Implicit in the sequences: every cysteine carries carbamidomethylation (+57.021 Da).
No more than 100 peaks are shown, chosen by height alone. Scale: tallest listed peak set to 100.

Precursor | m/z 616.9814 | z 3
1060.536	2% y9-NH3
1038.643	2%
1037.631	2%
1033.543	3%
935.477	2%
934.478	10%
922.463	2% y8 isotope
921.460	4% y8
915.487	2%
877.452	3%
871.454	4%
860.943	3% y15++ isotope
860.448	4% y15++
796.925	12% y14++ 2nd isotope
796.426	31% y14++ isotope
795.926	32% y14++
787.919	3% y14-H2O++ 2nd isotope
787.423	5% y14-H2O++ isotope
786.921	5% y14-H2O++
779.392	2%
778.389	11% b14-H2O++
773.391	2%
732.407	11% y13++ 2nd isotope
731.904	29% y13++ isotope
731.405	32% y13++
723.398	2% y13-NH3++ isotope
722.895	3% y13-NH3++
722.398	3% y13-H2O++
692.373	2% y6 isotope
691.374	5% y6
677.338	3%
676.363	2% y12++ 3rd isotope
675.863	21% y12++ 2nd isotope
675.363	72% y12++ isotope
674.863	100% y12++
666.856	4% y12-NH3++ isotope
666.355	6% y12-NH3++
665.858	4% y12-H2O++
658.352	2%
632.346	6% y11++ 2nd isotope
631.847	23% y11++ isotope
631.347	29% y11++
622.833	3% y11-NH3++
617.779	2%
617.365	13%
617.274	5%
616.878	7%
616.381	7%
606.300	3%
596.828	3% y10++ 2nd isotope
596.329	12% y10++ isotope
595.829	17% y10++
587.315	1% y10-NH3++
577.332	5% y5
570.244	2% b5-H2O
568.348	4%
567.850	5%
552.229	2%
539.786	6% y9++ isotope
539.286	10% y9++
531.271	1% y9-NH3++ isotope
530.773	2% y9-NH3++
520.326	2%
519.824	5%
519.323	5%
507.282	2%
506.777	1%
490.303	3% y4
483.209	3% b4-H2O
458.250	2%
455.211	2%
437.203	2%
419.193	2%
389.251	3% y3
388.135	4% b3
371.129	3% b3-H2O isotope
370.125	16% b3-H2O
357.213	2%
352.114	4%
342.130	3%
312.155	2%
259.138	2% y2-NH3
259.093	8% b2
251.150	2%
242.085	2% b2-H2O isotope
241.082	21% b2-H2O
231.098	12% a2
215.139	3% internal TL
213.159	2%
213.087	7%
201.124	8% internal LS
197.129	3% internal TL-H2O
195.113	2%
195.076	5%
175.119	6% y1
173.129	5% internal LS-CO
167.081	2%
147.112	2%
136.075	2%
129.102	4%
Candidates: {"EEELSAIRTENSTLTR": 0.99}
Modified residues: none
Mass error: -0.1 ppm
Matched intensity: 81%
Bond coverage: 13 of 15
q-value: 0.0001
Taxon: Mus musculus
Neutral mass: 1847.922 Da

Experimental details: The sample was taken from Mus musculus. Streptavidin bead pull-down of biotinylated proteins from TurboID-MFN2 expressing cells; LC-MS/MS on Q Exactive. The sample: strain: B16F10; material: cells; genotype: stable expression of TurboID-MFN2; extract: streptavidin pull-down of biotinylated proteins. Proteolysis: trypsin. Fragmentation by HCD; spectra measured on Q Exactive.